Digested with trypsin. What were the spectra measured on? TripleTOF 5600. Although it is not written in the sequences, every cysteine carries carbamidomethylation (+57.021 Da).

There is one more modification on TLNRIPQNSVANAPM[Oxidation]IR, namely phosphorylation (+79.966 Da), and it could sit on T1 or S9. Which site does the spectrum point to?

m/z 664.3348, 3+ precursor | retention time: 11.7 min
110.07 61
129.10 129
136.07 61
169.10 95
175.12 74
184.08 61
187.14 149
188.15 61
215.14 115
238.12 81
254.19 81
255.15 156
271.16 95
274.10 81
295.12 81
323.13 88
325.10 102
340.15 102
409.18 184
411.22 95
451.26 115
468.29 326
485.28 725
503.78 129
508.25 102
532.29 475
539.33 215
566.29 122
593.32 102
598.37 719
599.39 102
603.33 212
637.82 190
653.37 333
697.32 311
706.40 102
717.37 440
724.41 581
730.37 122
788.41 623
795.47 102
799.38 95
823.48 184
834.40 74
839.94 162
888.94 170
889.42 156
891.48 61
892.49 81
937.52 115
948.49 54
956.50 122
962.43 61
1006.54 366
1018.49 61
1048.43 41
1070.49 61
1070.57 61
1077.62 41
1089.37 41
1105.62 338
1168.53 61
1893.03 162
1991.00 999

S9 is the modified position, so the peptide reads TLNRIPQNS[Phospho]VANAPM[Oxidation]IR. On the basis of b4 at 485.28, b5 at 598.37 and y12++ at 697.32, the site that fits is S9, not T1.

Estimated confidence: 0.99
Peak assignments: 175.12: y1; 532.29: y4; 603.33: y5; 717.37: y6; 788.41: y7; 1168.53: y10; 697.32: y12++; 888.94: y15++; 215.14: b2; 485.28: b4; 598.37: b5; 823.48: b7; 937.52: b8; 637.82: b11++; 730.37: b13++; 539.33: y5-CH4SO; 653.37: y6-CH4SO; 724.41: y7-CH4SO; 956.50: y9-H3PO4; 839.94: y15-H3PO4++; 1006.54: b9-H3PO4; 503.78: b9-H3PO4++; 1105.62: b10-H3PO4; 187.14: a2; 1991.00: p; 169.10: internal AP